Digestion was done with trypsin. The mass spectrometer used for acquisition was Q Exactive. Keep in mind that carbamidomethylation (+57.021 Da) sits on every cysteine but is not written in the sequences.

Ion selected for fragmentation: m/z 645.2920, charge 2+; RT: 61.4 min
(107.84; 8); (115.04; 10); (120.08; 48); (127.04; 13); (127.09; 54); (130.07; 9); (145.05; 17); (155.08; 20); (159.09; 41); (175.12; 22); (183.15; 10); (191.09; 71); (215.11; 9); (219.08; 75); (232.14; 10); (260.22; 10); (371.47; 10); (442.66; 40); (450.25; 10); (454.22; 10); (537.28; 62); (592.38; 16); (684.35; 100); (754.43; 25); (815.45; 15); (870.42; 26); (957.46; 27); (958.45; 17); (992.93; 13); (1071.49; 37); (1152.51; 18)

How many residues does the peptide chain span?
It contains 11 residues.

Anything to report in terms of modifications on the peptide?
Yes, record oxidation on M1.

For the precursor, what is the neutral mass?
Computed: 1288.569 Da. Method: (m/z − 1.00728) × 2.

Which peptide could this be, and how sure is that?
M[Oxidation]ANSWFSAFGR
Probability correct: 0.99
Could also be: nothing close

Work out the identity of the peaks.
120.08 imm(F), 155.08 b2-CH4SO, 159.09 imm(W), 175.12 y1, 191.09 a2, 215.11 y2-NH3, 219.08 b2, 232.14 y2, 450.25 y4, 537.28 y5, 684.35 y6, 870.42 y7, 957.46 y8, 1071.49 y9

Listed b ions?
b2.

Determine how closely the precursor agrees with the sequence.
Error +2.8 ppm vs. calculated m/z 645.2902.

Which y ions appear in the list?
y1, y2, y4, y5, y6, y7, y8 and y9.